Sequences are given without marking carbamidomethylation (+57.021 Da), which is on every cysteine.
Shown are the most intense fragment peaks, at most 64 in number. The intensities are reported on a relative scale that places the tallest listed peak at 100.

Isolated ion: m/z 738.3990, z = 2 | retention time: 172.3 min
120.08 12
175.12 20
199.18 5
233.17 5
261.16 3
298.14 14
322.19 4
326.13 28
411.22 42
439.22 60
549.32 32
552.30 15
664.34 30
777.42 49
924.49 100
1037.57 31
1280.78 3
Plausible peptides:
  (pyro)-QDVLLFIDNIFR | very high
Molecular formula: C70H106N16O19; Theoretical neutral mass: 1474.7820 Da; Cleavages seen: 8 of 11; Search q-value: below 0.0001
Labelled peaks:
120.08 imm. F
175.12 y1+
233.17 LF-CO internal
261.16 LF internal
298.14 a3+
322.19 y2+
326.13 b3+
411.22 a4+
439.22 b4+
549.32 y4+
552.30 b5+
664.34 y5+
777.42 y6+
924.49 y7+
1037.57 y8+

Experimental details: The material is from Microbacterium sp. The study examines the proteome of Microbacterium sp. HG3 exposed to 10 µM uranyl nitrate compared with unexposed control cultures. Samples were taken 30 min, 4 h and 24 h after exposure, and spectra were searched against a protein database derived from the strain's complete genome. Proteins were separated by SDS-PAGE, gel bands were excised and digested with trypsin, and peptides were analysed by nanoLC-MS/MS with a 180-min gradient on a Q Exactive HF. Recorded for this sample: strain: HG3. The protease used was trypsin. The instrument used was Q Exactive HF.